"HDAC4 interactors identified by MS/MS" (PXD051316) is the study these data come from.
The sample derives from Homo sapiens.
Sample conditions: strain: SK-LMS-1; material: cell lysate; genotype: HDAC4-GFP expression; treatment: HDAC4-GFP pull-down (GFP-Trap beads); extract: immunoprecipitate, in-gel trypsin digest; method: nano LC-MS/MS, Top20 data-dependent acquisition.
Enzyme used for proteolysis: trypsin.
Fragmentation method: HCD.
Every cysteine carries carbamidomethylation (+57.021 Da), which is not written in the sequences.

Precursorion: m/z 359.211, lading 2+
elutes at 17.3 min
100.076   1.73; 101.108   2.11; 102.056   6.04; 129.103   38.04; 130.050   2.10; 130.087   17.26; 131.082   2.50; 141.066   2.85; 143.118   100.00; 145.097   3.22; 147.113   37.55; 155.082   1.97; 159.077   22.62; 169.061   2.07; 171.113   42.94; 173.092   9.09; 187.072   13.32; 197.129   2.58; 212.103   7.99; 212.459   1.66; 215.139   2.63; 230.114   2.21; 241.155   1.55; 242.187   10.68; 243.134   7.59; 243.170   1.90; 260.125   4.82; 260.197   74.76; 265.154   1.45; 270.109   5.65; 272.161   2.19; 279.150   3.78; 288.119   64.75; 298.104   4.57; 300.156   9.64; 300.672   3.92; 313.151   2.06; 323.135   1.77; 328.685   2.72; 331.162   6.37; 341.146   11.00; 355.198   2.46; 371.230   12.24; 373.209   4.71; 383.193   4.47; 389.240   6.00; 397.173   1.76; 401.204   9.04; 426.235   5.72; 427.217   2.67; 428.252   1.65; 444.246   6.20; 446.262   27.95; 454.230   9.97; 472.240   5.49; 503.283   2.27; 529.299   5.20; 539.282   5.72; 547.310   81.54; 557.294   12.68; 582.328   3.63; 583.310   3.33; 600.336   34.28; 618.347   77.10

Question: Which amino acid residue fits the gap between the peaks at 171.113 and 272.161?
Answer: It works out to 101.048, which fits threonine (T) (residue mass 101.048).

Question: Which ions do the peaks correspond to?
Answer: 147.113 (y1 +K) | 260.197 (y2 +L) | 389.240 (y3 +E) | 446.262 (y4 +G) | 547.310 (y5 +T) | 618.347 (y6 +A) | 171.113 (b2 +VA) | 272.161 (b3 +T) | 129.103 (y1-H2O) | 130.087 (y1-NH3) | 242.187 (y2-H2O) | 243.170 (y2-NH3) | 371.230 (y3-H2O) | 428.252 (y4-H2O) | 529.299 (y5-H2O) | 265.154 (y5-H2O(2+)) | 600.336 (y6-H2O) | 300.672 (y6-H2O(2+)) | 143.118 (a2) | 131.082 (internal TG-CO) | 141.066 (internal TG-H2O) | 145.097 (internal AT-CO) | 155.082 (internal AT-H2O) | 159.077 (internal TG) | 169.061 (internal GE-H2O) | 173.092 (internal AT) | 187.072 (internal GE) | 212.103 (internal ATG-H2O) | 215.139 (internal EL-CO) | 230.114 (internal ATG) | 243.134 (internal EL) | 270.109 (internal TGE-H2O) | 288.119 (internal TGE) | 300.156 (internal GEL) | 401.204 (internal TGEL) | 101.108 (imm(K)) | 102.056 (imm(E))

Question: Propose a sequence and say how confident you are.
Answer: VATGELK (99%)

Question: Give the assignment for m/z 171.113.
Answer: m/z 171.113 = b2; the first 2 residues (VA), charge 1+.